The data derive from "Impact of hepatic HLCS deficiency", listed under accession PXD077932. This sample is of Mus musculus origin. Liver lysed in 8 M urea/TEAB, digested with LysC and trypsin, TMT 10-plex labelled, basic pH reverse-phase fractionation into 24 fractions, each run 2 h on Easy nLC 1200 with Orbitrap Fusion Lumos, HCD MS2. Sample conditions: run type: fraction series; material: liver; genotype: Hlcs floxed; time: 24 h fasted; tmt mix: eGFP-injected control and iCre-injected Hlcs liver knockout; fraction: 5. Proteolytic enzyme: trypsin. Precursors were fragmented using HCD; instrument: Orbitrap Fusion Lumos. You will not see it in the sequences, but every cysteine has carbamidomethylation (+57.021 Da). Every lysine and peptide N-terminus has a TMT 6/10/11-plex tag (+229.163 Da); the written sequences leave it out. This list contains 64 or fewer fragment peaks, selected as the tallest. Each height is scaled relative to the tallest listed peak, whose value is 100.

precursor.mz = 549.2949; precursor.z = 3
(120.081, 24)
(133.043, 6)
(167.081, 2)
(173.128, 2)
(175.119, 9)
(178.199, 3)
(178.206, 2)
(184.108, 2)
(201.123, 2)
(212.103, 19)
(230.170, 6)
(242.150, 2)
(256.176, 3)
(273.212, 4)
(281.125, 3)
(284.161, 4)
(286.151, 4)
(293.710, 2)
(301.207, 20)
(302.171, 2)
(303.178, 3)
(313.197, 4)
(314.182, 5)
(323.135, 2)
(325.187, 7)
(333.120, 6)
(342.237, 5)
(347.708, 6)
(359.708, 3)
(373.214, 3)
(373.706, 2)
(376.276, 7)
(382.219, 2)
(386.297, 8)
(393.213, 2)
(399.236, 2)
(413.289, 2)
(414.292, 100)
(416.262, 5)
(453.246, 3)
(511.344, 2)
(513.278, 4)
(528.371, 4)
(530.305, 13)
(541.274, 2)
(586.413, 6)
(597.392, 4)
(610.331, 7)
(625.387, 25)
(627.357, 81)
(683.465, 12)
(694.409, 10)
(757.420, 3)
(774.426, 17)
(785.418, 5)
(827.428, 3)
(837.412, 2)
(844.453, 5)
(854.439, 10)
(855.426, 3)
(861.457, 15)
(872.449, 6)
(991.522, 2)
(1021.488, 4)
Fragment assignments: 120.081 [imm F] | 133.043 [imm C(cam)] | 175.119 [y1] | 184.108 [PN-CO internal] | 212.103 [PN internal] | 230.170 [whole tag] | 242.150 [LQ internal] | 273.212 [a1] | 286.151 [y2-NH3] | 301.207 [b1] | 303.178 [y2] | 314.182 [y5 2+] | 325.187 [LPN internal] | 386.297 [a2] | 399.236 [y3-NH3] | 414.292 [b2] | 416.262 [y3] | 453.246 [PNLQ internal] | 511.344 [b3] | 513.278 [y4-NH3] | 530.305 [y4] | 597.392 [a4] | 610.331 [y5-NH3] | 625.387 [b4] | 627.357 [y5] | 757.420 [a5] | 774.426 [y6] | 785.418 [b5] | 844.453 [a6] | 854.439 [b6-H2O] | 855.426 [b6-NH3] | 861.457 [y7] | 872.449 [b6] | 1021.488 [y8]
Hits:
* ALPNCSFPNLQR (prob. 99%)
Modifications: only the fixed ones
Molecular formula: C69[13C]4H117N20[15N]O20S
Monoisotopic mass: 1644.8609 Da
Mass error: +1.2 ppm
Share of listed intensity explained: 80%
Bond coverage: 11 of 11
Observed mass: 1644.863 Da